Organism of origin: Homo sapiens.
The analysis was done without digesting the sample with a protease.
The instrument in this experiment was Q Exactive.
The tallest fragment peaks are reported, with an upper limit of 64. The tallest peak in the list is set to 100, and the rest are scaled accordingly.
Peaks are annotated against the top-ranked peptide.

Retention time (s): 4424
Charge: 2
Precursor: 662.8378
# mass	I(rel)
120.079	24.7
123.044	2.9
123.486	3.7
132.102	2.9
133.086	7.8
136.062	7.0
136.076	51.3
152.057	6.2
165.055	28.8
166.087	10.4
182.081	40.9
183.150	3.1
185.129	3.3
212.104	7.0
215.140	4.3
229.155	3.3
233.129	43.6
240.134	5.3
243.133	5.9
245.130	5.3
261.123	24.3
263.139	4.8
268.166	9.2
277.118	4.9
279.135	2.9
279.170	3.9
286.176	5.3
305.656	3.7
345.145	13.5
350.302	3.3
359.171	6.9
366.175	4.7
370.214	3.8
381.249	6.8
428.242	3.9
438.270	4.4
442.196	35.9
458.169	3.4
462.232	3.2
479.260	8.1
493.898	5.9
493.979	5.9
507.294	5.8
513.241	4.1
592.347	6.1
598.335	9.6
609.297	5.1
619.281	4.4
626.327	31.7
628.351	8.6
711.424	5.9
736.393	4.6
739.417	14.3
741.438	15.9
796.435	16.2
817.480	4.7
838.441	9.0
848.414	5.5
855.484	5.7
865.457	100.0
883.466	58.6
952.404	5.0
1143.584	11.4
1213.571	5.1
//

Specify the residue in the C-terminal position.
Tyrosine, written Y.

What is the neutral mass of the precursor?
With 1.00728 as the proton mass, (m/z − 1.00728) × 2 = 1323.661 Da.

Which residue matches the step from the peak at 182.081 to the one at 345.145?
The spacing comes out at 163.064. That corresponds to tyrosine (Y), residue mass 163.063.

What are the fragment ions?
m/z 182.08: y1+ +Y
m/z 345.15: y2+ +Y
m/z 442.20: y3+ +P
m/z 245.13: b2+ +FP
m/z 359.17: b3+ +N
m/z 513.24: b5+ +PG
m/z 626.33: b6+ +L
m/z 739.42: b7+ +L
m/z 796.44: b8+ +G
m/z 883.47: b9+ +S
m/z 1143.58: b11+ +PY
m/z 609.30: b6-NH3+
m/z 865.46: b9-H2O+
m/z 598.34: a6+
m/z 711.42: a7+
m/z 212.10: internal PN
m/z 233.13: internal PY-CO
m/z 261.12: internal PY
m/z 268.17: internal PGL
m/z 366.18: internal PNPG
m/z 381.25: internal PGLL
m/z 438.27: internal PGLLG
m/z 479.26: internal PNPGL
m/z 592.35: internal PNPGLL
m/z 120.08: Imm-F
m/z 136.08: Imm-Y

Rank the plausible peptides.
FPNPGLLGSPYY
Certainty: firm
Runners-up: none found

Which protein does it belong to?
Paired box protein Pax-5 (PAX5, Q02548), residues 360 to 371.

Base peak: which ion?
The m/z 865.457 peak is b9-H2O+, meaning the first 9 residues (FPNPGLLGS), charge 1+ after loss of water.

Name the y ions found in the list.
y1, y2 and y3.

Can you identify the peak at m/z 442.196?
Peak m/z 442.196 -> y3+: the last 3 residues (PYY), charge 1+.